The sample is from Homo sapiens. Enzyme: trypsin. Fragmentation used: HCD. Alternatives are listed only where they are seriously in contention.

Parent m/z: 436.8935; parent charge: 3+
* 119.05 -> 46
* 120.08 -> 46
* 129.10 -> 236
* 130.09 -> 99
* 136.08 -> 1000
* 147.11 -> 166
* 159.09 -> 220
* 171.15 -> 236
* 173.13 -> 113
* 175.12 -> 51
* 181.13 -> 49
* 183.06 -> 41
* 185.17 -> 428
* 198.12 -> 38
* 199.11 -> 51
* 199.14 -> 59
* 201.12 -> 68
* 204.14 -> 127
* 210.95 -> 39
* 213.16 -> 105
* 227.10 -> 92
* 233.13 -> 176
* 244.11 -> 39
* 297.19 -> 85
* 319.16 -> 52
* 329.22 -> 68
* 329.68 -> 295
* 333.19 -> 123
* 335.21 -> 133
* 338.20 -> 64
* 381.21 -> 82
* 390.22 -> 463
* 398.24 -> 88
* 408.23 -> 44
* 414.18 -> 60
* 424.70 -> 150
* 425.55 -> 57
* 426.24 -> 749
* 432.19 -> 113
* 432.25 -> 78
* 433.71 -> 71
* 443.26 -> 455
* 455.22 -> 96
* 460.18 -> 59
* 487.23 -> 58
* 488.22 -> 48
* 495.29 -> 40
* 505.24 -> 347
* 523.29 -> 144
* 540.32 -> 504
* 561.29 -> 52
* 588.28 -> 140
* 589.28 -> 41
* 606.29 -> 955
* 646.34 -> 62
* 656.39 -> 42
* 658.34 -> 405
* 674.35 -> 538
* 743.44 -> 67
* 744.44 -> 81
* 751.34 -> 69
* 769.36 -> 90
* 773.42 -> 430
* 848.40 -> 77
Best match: KTVNPYTN(deam)GWK, probability 0.99
Modifications: deamidation on N8; Elemental formula: C60H89N15O18; Calculated mass: 1307.6510 Da; Mass error: +5.9 ppm; Explained intensity: 59%; Backbone bonds with an ion: 8 of 10; Species: Homo sapiens; Precursor neutral mass: 1307.659 Da; Residues whose order the peaks leave open: K1-V3
Annotated peaks:
147.11 → y1
333.19 → y2
390.22 → y3
505.24 → y4
606.29 → y5
769.36 → y6
433.71 → y7^2
329.22 → b3
443.26 → b4
540.32 → b5
129.10 → y1-H2O
130.09 → y1-NH3
487.23 → y4-H2O
488.22 → y4-NH3
588.28 → y5-H2O
751.34 → y6-H2O
848.40 → y7-H2O
424.70 → y7-H2O^2
426.24 → b4-NH3
523.29 → b5-NH3
173.13 → internal TV-CO
201.12 → internal TV
244.11 → internal GW
460.18 → internal TN(deam)GW
136.08 → Y immonium
159.09 → W immonium